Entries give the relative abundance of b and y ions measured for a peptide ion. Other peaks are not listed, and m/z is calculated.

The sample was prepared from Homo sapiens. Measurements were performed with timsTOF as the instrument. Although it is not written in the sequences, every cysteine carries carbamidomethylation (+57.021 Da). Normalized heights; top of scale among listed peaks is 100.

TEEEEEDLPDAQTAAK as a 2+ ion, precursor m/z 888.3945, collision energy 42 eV
-----
231.098 → 66 (b2)
360.140 → 59 (b3)
390.235 → 75 (y4)
489.183 → 35 (b4)
589.330 → 18 (y6)
618.225 → 36 (b5)
704.357 → 30 (y7)
747.268 → 61 (b6)
801.410 → 100 (y8)
862.295 → 92 (b7)
914.494 → 21 (y9)
975.379 → 6 (b8)
1029.521 → 35 (y10)
1158.564 → 46 (y11)
-----

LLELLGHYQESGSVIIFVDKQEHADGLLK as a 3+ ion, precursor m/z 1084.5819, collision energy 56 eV
-----
227.175 → 50 (b2)
582.386 → 48 (b5)
616.366 → 57 (y6)
627.328 → 80 (y11²⁺)
639.408 → 33 (b6)
676.862 → 75 (y12²⁺)
753.425 → 15 (y7)
763.896 → 76 (b14²⁺)
776.466 → 24 (b7)
806.938 → 61 (y14²⁺)
820.438 → 100 (b15²⁺)
1010.527 → 34 (y9)
1138.621 → 46 (y10)
1238.640 → 70 (y22²⁺)
1253.648 → 40 (y11)
1340.684 → 58 (b12)
1392.222 → 23 (y25²⁺)
-----

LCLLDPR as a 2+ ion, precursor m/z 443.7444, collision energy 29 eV
-----
272.172 → 100 (y2)
274.122 → 68 (b2)
387.206 → 26 (b3)
613.367 → 38 (y5)
773.397 → 90 (y6)
-----

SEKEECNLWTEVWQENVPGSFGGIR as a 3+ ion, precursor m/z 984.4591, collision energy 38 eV
-----
345.224 → 28 (y3)
395.714 → 57 (y8²⁺)
402.246 → 69 (y4)
549.314 → 21 (y5)
566.791 → 29 (y11²⁺)
603.262 → 22 (b5)
630.820 → 39 (y12²⁺)
636.346 → 24 (y6)
693.368 → 11 (y7)
703.798 → 23 (b11²⁺)
723.860 → 27 (y13²⁺)
753.332 → 37 (b12²⁺)
773.394 → 59 (y14²⁺)
790.421 → 100 (y8)
877.336 → 29 (b7)
888.439 → 47 (y16²⁺)
889.489 → 18 (y9)
910.401 → 56 (b14²⁺)
974.923 → 46 (b15²⁺)
981.479 → 30 (y17²⁺)
990.420 → 8 (b8)
1003.532 → 39 (y10)
1031.944 → 29 (b16²⁺)
1081.478 → 8 (b17²⁺)
1132.575 → 16 (y11)
1176.499 → 5 (b9)
1260.633 → 35 (y12)
1406.589 → 11 (b11)
1691.737 → 11 (b13)
-----

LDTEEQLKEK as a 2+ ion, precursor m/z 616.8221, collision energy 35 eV
-----
229.118 → 73 (b2)
276.155 → 30 (y2)
330.166 → 90 (b3)
404.250 → 38 (y3)
459.209 → 57 (b4)
517.334 → 100 (y4)
588.251 → 47 (b5)
645.393 → 25 (y5)
716.310 → 21 (b6)
774.436 → 89 (y6)
829.394 → 31 (b7)
903.478 → 36 (y7)
957.489 → 15 (b8)
1004.526 → 13 (y8)
1086.531 → 27 (b9)
1119.553 → 39 (y9)
-----

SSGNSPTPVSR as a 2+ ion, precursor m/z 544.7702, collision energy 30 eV
-----
346.136 → 62 (b4)
458.272 → 65 (y4)
631.268 → 26 (b7)
656.373 → 100 (y6)
743.405 → 51 (y7)
857.448 → 83 (y8)
914.421 → 41 (b10)
914.469 → 21 (y9)
1001.501 → 76 (y10)
-----